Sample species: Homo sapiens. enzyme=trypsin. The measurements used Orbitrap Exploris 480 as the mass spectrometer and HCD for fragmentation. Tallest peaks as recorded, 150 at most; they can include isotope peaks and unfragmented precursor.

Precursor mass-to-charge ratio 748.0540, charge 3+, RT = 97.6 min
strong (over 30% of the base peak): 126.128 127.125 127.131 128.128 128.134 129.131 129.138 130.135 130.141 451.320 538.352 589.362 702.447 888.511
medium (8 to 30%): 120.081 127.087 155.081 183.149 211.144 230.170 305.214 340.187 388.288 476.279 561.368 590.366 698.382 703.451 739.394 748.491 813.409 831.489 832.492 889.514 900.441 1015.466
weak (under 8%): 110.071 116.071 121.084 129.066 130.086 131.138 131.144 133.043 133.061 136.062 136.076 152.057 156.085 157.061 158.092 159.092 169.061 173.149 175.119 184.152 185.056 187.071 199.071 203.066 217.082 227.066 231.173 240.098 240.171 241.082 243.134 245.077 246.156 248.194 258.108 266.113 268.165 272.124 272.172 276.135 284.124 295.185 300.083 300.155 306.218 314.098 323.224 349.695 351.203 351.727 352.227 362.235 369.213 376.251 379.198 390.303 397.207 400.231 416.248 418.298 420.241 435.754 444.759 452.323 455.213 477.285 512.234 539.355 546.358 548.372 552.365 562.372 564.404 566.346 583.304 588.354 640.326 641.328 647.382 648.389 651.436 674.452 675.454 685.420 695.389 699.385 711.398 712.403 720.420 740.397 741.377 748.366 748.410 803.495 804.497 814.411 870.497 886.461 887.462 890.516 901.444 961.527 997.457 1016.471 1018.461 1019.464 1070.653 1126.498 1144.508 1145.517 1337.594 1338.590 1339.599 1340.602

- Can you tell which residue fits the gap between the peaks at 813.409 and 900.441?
  Observed difference: 87.032. Matching residue: serine (S). Residue mass: 87.032.

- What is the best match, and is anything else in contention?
  (tmtpro)-GNLLEGPLEDSDC(cam)SK(tmtpro)
Probability correct: 0.99

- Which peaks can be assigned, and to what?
  451.32 is y1 +K(tmtpro) | 538.35 is y2 +S | 698.38 is y3 +C(cam) | 349.70 is y3(2+) | 813.41 is y4 +D | 900.44 is y5 +S | 1015.47 is y6 +D | 1144.51 is y7 +E | 362.24 is b1 +(tmtpro)-G | 476.28 is b2 +N | 589.36 is b3 +L | 702.45 is b4 +L | 831.49 is b5 +E | 888.51 is b6 +G | 997.46 is y6-H2O | 1126.50 is y7-H2O | 685.42 is b4-NH3 | 870.50 is b6-H2O | 561.37 is a3 | 674.45 is a4 | 803.50 is a5 | 127.09 is int GP-CO | 155.08 is int GP | 169.06 is int EG-H2O | 183.15 is int PL-CO | 185.06 is int DS-H2O | 187.07 is int EG | 203.07 is int DS | 211.14 is int PL | 217.08 is int ED-CO | 227.07 is int ED-H2O | 243.13 is int LE | 245.08 is int ED | 266.11 is int EGP-H2O | 268.17 is int GPL | 284.12 is int EGP | 300.16 is int LEG | 340.19 is int PLE | 397.21 is int LEGP | 455.21 is int PLED | 133.04 is imm. C(cam) | 305.21 is whole tag | 126.13 is reporter | 127.13 is reporter | 127.13 is reporter | 128.13 is reporter | 128.13 is reporter | 129.13 is reporter | 129.14 is reporter | 130.14 is reporter | 130.14 is reporter | 131.14 is reporter | 131.14 is reporter | 156.09 is int GP isotope | 184.15 is int PL-CO isotope | 306.22 is whole tag isotope | 452.32 is y1 isotope | 477.29 is b2 isotope | 539.36 is y2 isotope | 562.37 is a3 isotope | 590.37 is b3 isotope | 675.45 is a4 isotope | 699.39 is y3 isotope | 703.45 is b4 isotope | 804.50 is a5 isotope | 814.41 is y4 isotope | 832.49 is b5 isotope | 889.51 is b6 isotope | 890.52 is b6 2nd isotope | 901.44 is y5 isotope | 1016.47 is y6 isotope | 1145.52 is y7 isotope

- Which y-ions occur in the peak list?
  y1, y2, y3, y4, y5, y6 and y7.